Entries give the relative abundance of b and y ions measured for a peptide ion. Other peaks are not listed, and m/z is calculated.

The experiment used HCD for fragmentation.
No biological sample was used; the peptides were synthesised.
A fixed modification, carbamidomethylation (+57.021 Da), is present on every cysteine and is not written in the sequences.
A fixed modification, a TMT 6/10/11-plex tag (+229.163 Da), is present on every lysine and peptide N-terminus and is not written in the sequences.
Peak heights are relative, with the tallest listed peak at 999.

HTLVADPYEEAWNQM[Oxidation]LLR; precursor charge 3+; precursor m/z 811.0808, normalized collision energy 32
175.119 190 y1
288.203 90 y2
291.184 70 b3²⁺
340.718 100 b4²⁺
367.229 70 b1
376.237 30 b5²⁺
401.287 60 y3
433.750 420 b6²⁺
468.277 110 b2
482.277 240 b7²⁺
488.755 20 y7²⁺
548.323 70 y4
563.808 70 b8²⁺
581.361 210 b3
628.330 140 b9²⁺
676.381 100 y5
680.429 240 b4
692.851 140 b10²⁺
728.370 40 b11²⁺
751.466 210 b5
790.424 500 y6
821.409 20 b12²⁺
866.493 999 b6
878.431 10 b13²⁺
942.460 20 b14²⁺
963.546 20 b7
976.503 230 y7
1047.540 140 y8
1126.609 70 b8
1176.583 110 y9
1255.652 30 b9
1305.626 80 y10
1384.695 30 b10
1455.732 40 b11
1468.689 20 y11
1565.742 20 y12

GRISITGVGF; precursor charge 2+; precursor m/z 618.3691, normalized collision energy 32
166.086 380 y1
223.108 470 y2
322.176 50 y3
378.750 60 b5²⁺
429.274 90 b6²⁺
443.293 60 b2
457.785 679 b7²⁺
480.245 50 y5
507.319 999 b8²⁺
535.830 969 b9²⁺
643.409 40 b4
756.493 100 b5
857.541 100 b6
914.562 400 b7
1013.630 270 b8
1070.652 190 b9

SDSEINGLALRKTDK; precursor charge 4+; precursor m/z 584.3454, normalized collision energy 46
317.202 110 b1
376.276 969 y1
432.229 599 b2
475.308 130 y4²⁺
487.317 40 y9³⁺
491.303 140 y2
519.261 400 b3
563.026 60 y11³⁺
592.350 170 y3
606.040 50 y12³⁺
635.051 40 y13³⁺
645.419 70 y7²⁺
648.304 999 b4
653.702 70 b14³⁺
730.472 100 y9²⁺
761.388 190 b5
787.493 90 y10²⁺
844.035 60 y11²⁺
875.431 80 b6
908.556 30 y12²⁺
932.452 140 b7

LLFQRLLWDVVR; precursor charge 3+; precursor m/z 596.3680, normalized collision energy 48
175.119 999 y1
274.187 100 y2
343.254 569 b1
373.256 689 y3
444.287 150 b5²⁺
456.338 729 b2
488.283 150 y4
500.829 70 b6²⁺
557.371 70 b7²⁺
603.407 330 b3
650.411 40 b8²⁺
674.362 210 y5
707.924 440 b9²⁺
731.465 140 b4
787.446 180 y6
900.530 140 y7

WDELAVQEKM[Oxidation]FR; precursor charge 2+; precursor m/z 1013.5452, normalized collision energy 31
416.250 333 b1
531.276 999 b2
660.319 666 b3
748.411 666 y10²⁺
773.403 333 b4
844.440 666 b5
943.509 333 b6
1200.610 333 b8

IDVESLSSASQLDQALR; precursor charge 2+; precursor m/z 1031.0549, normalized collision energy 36
175.119 266 y1
343.254 366 b1
458.281 999 b2
487.299 999 y4
557.350 233 b3
602.326 67 y5
686.392 500 b4
715.410 33 y6
773.424 333 b5
843.468 67 y7
886.508 233 b6
930.500 67 y8
973.540 166 b7
1001.537 100 y9
1060.572 100 b8
1088.569 166 y10
1131.609 67 b9
1175.601 366 y11
1218.641 67 b10
1288.686 133 y12
1346.700 67 b11
1375.718 433 y13
1459.784 33 b12
1504.760 266 y14
1574.811 266 b13
1603.829 433 y15
1718.856 266 y16
1886.991 33 b16